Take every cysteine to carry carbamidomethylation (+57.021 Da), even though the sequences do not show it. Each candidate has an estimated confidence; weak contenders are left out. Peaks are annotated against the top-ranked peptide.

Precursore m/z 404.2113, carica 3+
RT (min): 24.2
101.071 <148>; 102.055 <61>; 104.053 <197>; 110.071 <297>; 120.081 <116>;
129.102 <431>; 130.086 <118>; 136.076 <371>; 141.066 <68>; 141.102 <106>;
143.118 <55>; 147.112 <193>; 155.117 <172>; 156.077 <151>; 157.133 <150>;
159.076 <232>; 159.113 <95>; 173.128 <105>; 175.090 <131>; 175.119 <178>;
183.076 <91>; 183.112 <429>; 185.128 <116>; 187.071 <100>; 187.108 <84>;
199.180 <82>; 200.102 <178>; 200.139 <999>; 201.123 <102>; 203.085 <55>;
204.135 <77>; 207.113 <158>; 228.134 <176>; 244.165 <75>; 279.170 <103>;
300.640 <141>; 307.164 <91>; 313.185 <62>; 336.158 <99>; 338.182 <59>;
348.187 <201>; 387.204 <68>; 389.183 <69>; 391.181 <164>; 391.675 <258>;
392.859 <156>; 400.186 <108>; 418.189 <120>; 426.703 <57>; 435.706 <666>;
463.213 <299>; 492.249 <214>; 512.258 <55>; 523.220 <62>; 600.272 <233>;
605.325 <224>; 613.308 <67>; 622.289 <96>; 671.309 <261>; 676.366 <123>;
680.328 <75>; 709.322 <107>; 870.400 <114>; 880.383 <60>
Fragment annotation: y1 147.112, y2 204.135, y4 348.187, y5 463.213, y6 600.272, y6(2+) 300.640, y7 671.309, y7(2+) 336.158, y8(2+) 400.186, y9 870.400, y9(2+) 435.706, y10(2+) 492.249, b2 228.134, y1-H2O 129.102, y1-NH3 130.086, y2-NH3 187.108, y8-H2O(2+) 391.181, y8-NH3(2+) 391.675, y9-H2O(2+) 426.703, a2 200.139, int(IA-CO) 157.133, int(IA) 185.128, int(AQ) 200.102, int(IAQ) 313.185, Q immonium 101.071, H immonium 110.071
First choice: NLIAQAHN(deam)GSGK, probability 0.99
PTMs: deamidation on N8 | Elemental formula: C50H83N17O18 | Calculated monoisotopic mass: 1209.6102 Da | Error: +1.5 ppm | Explained intensity: 56% | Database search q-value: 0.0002 | Protein: RNA helicase (AXG93_1923s1700, A0A176VDJ7) | Location: 186-197 | Neutral mass: 1209.612 Da | Residues whose order the peaks leave open: N1-L2, G9-S10

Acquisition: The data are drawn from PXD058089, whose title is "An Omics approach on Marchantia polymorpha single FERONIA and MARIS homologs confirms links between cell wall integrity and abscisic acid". Taxonomy: Marchantia polymorpha. Sample conditions: run type: fraction series; material: thallus with rhizoids; pooled conditions: Tak-1, Tak-2, Mpfer-1, Mpmri-1; extract: strong cation exchange fractionation; fraction: SCX fraction 7. The peptides result from digestion with trypsin. MS2 spectra: HCD, acquired on Q Exactive Plus.